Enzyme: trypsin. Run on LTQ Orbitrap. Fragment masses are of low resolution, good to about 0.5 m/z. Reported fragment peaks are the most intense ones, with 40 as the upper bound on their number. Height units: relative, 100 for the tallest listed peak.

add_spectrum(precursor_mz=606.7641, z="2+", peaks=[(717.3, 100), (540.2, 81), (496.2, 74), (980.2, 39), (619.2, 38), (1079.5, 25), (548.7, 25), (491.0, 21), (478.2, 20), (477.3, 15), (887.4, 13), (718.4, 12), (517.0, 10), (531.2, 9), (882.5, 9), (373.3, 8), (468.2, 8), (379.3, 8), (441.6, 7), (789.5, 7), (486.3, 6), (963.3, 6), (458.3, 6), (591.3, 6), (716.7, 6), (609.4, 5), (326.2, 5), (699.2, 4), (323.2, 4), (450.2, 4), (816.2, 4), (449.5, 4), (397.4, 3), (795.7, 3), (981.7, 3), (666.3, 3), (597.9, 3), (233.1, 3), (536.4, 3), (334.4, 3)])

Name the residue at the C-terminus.
Aspartate, written D.

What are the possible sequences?
#1 EPVAVLGS(ph)M(ox)VD 99%

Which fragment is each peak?
y2 233.1
b3 326.2
b4-H2O 379.3
a5 468.2
b5-H2O 478.2
b5 496.2
prec-H2O++ 597.9
b6 609.4
y6-H3PO4 619.2
b7 666.3
y6-H2O 699.2
y6 717.3
y8-H3PO4 789.5
y7 816.2
b9-H3PO4 882.5
y8 887.4
b10-H3PO4 981.7
b10 1079.5

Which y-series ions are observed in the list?
y2, y6, y7 and y8.

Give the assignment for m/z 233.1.
That's y2 at m/z 233.1, in other words the last 2 residues (VD), charge 1+.